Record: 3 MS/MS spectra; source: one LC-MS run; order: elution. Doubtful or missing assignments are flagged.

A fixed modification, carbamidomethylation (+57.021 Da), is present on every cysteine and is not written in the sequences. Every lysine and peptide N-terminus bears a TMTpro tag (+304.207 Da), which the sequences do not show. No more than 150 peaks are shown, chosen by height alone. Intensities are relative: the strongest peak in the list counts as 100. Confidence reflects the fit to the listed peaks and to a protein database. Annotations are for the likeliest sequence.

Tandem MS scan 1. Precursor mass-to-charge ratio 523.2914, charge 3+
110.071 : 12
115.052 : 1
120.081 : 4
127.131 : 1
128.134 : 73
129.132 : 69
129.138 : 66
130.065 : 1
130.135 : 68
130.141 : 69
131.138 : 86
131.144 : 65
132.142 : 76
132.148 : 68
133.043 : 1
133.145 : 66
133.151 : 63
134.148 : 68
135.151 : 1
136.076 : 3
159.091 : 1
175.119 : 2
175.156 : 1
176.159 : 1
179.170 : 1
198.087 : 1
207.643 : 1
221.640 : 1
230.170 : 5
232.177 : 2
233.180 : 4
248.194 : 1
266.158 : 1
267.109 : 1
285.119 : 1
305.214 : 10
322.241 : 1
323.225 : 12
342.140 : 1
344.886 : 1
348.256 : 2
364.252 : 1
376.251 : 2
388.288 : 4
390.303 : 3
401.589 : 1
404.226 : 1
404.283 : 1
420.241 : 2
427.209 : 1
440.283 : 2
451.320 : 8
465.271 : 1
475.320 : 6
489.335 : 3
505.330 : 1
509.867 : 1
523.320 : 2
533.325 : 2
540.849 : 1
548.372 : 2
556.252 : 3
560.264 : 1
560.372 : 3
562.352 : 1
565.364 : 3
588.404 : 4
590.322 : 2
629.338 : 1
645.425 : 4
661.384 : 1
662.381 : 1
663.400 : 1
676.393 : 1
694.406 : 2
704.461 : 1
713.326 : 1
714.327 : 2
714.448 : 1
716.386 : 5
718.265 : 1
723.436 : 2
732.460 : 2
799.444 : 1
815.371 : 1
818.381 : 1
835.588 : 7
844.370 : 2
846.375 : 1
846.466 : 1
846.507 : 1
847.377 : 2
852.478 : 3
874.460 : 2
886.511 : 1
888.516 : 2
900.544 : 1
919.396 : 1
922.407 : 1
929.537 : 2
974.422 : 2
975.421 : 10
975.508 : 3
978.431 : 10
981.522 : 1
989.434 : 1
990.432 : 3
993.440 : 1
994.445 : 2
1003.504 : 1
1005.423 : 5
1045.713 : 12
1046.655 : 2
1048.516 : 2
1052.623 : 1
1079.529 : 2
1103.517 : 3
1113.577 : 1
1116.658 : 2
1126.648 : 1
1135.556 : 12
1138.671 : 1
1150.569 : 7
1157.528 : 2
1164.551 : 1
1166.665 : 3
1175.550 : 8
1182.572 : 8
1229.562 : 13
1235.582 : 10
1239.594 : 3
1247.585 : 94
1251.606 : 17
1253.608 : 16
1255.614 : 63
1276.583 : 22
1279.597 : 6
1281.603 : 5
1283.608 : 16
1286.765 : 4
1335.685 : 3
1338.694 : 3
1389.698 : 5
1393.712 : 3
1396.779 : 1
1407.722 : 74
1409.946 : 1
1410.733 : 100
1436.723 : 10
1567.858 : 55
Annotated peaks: 127.13 (reporter), 128.13 (reporter), 129.13 (reporter), 129.14 (reporter), 130.14 (reporter), 130.14 (reporter), 131.14 (reporter), 131.14 (reporter), 132.14 (reporter), 132.15 (reporter), 133.15 (reporter), 133.15 (reporter), 134.15 (reporter), 135.15 (reporter), 136.08 (Y immonium), 305.21 (tag ion), 390.30 (a(1)), 451.32 (y(1)), 489.34 (b(2)), 560.37 (b(3)), 565.36 (y(3)), 716.39 (y(4)), 723.44 (b(4)), 852.48 (b(5)), 975.51 (a(6)), 1003.50 (b(6)), 1079.53 (y(7)), 1150.57 (y(8)), 1567.86 (prec)
First choice: IAAYEEGGK + a sodium ion in place of a proton (+21.982 Da) (site open)
Estimated confidence: toss-up, 40%

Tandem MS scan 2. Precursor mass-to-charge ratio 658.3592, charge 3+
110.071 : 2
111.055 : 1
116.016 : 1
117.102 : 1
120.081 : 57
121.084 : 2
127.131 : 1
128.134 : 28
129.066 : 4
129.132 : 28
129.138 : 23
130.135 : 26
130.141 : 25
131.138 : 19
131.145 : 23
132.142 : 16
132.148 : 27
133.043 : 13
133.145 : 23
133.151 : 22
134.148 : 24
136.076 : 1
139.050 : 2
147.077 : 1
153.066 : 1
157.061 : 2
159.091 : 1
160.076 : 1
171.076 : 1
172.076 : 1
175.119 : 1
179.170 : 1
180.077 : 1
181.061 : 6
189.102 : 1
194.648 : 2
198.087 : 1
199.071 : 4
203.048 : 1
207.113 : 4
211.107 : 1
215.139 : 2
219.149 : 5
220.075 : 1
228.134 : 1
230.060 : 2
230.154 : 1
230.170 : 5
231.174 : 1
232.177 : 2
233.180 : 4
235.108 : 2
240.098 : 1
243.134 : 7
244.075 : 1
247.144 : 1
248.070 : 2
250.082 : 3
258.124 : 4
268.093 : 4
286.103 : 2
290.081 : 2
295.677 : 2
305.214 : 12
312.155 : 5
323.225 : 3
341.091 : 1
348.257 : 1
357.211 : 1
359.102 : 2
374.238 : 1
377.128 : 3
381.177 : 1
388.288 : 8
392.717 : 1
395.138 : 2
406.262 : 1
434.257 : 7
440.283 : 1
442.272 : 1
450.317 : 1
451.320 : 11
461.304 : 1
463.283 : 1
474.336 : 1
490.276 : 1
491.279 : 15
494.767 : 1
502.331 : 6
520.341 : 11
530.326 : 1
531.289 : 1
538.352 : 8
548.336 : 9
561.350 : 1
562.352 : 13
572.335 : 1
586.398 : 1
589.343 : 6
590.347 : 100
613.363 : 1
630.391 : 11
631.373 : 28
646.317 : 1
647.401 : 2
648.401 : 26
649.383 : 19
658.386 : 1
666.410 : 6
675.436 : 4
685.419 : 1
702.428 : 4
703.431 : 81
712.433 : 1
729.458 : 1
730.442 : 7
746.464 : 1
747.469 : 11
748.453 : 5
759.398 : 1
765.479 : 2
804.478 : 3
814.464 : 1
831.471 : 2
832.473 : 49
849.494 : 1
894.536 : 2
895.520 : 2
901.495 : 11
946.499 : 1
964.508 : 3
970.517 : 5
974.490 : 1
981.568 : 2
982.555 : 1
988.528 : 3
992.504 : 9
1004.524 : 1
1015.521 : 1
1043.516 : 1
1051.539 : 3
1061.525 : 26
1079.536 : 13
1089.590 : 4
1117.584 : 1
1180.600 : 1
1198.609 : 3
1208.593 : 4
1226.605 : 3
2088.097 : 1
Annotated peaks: none made
First choice: none found

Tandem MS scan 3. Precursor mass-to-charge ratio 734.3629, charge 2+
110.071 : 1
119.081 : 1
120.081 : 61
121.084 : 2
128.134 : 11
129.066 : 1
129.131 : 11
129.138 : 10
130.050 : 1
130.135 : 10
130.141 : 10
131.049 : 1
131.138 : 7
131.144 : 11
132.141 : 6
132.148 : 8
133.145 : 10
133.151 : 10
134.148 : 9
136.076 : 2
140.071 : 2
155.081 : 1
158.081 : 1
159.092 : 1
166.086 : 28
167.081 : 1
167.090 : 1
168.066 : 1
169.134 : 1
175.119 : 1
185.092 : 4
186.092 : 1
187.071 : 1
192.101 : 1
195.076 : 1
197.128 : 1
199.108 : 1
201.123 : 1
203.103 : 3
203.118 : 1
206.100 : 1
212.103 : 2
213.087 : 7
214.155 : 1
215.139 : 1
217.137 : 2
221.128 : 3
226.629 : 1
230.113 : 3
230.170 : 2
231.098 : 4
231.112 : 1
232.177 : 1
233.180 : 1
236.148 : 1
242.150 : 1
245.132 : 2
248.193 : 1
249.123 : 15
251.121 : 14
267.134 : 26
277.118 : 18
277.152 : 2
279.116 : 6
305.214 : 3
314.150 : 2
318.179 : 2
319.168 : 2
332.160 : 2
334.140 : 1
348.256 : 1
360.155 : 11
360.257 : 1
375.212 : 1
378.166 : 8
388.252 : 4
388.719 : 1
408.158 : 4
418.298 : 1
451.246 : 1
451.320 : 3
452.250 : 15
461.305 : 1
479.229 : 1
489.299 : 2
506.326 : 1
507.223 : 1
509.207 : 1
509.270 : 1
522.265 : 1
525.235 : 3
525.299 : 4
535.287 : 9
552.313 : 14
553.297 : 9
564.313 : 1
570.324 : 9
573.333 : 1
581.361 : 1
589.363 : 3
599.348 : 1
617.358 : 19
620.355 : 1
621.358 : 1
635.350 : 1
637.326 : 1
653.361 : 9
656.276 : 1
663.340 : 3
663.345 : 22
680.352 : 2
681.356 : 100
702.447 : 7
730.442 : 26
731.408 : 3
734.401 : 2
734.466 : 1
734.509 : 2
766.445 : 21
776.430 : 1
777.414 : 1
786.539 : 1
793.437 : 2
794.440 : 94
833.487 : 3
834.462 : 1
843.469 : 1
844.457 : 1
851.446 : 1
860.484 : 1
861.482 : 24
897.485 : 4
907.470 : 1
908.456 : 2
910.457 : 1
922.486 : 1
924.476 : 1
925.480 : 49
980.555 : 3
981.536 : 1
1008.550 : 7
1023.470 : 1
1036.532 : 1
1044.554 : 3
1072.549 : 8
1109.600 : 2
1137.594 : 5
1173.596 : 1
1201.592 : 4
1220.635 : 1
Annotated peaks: 120.08 (F immonium), 121.08 (F immonium M+1), 128.13 (reporter), 129.13 (reporter), 129.14 (reporter), 130.14 (reporter), 130.14 (reporter), 131.14 (reporter), 131.14 (reporter), 132.14 (reporter), 132.15 (reporter), 133.15 (reporter), 133.15 (reporter), 134.15 (reporter), 166.09 (y(1)), 167.09 (y(1) M+1), 203.10 (int. ET-CO), 212.10 (int. TQ-H2O), 213.09 (int. ET-H2O), 214.16 (int. QI-CO), 217.14 (int. IM-CO), 230.11 (int. TQ), 231.10 (int. ET), 242.15 (int. QI), 245.13 (int. IM), 249.12 (y(2)-H2O), 251.12 (int. MF-CO), 267.13 (y(2)), 277.12 (int. FE), 279.12 (int. MF), 305.21 (tag ion), 378.17 (y(3)-H2O), 408.16 (int. MFE), 452.25 (b(1)), 489.30 (b(2)-CH4SO), 509.21 (int. MFET), 525.24 (y(4)-H2O), 525.30 (a(2)), 535.29 (b(2)-H2O), 553.30 (b(2)), 617.36 (b(3)-CH4SO), 653.36 (a(3)), 656.28 (y(5)-H2O), 663.35 (b(3)-H2O), 681.36 (b(3)), 730.44 (b(4)-CH4SO), 766.45 (a(4)), 776.43 (b(4)-H2O), 777.41 (b(4)-NH3), 794.44 (b(4)), 861.48 (b(5)-CH4SO), 897.49 (a(5)), 907.47 (b(5)-H2O), 908.46 (b(5)-NH3), 925.48 (b(5)), 1008.55 (b(6)-CH4SO), 1044.55 (a(6)), 1072.55 (b(6)), 1137.59 (b(7)-CH4SO), 1173.60 (a(7)), 1201.59 (b(7))
First choice: M(+15.99)TQIMFETF
Estimated confidence: near certain, 99%
Elemental formula: C60[13C]7H103N11[15N]2O19S2 | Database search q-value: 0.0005 | Specificity: one end was not made by the enzyme | Order not shown by the fragments: none

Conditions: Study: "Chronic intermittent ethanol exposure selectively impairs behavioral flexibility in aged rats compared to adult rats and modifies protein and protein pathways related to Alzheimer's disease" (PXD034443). Sample organism: Rattus norvegicus. The enzyme used for digestion was trypsin. Mass spectrometer: Q Exactive HF.